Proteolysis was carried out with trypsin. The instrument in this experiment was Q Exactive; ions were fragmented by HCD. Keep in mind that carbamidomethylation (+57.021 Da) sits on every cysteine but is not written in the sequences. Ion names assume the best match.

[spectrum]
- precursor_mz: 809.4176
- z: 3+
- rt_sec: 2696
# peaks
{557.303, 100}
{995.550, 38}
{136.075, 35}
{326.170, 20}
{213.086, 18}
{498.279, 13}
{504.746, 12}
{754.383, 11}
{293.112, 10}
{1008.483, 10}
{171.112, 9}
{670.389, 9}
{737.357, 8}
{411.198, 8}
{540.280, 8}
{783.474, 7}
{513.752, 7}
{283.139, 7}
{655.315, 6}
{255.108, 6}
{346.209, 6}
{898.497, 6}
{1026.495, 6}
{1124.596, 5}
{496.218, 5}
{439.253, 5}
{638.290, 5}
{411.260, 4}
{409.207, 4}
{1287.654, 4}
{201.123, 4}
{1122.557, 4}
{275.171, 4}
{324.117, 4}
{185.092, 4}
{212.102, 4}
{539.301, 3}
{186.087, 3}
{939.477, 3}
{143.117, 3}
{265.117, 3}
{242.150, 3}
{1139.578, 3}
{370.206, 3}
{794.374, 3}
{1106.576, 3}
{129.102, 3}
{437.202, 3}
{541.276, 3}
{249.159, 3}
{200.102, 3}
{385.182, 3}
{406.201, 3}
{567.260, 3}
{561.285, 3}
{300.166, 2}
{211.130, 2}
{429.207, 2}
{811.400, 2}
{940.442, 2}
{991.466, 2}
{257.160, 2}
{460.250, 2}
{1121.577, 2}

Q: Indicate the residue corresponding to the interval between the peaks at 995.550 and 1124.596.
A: Observed difference: 129.046. Matching residue: glutamate (E). Residue mass: 129.043.

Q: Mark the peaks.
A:
- y2 +QK, 275.17
- y3 +A, 346.21
- y4 +N, 460.25
- y5 +P, 557.30
- y6 +I, 670.39
- y7 +L, 783.47
- y8 +D, 898.50
- y9 +P, 995.55
- y9^2, 498.28
- y10 +E, 1124.60
- y11 +Y, 1287.65
- b2 +VA, 171.11
- b3 +A, 242.15
- b4 +Q, 370.21
- b6 +GN, 541.28
- b7 +N, 655.32
- b8 +V, 754.38
- b9 +G, 811.40
- b11 +QS, 1026.50
- b12 +L, 1139.58
- y1-H2O, 129.10
- y2-H2O, 257.16
- y5-NH3, 540.28
- y10-H2O, 1106.58
- b7-NH3, 638.29
- b8-NH3, 737.36
- b9-NH3, 794.37
- b11-H2O, 1008.48
- b12-H2O, 1121.58
- b12-NH3, 1122.56
- a2, 143.12
- internal PD-CO, 185.09
- internal QG, 186.09
- internal AQ, 200.10
- internal SL, 201.12
- internal PN, 212.10
- internal PD, 213.09
- internal YE-CO, 265.12
- internal PNA, 283.14
- internal YE, 293.11
- internal PDL, 326.17
- internal GNNV, 385.18
- internal PNAQ, 411.20
- internal PDLI, 439.25
- immonium Y, 136.08

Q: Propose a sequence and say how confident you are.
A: VAAQGNNVGQSLYEPDLIPNAQK [firm, 99%]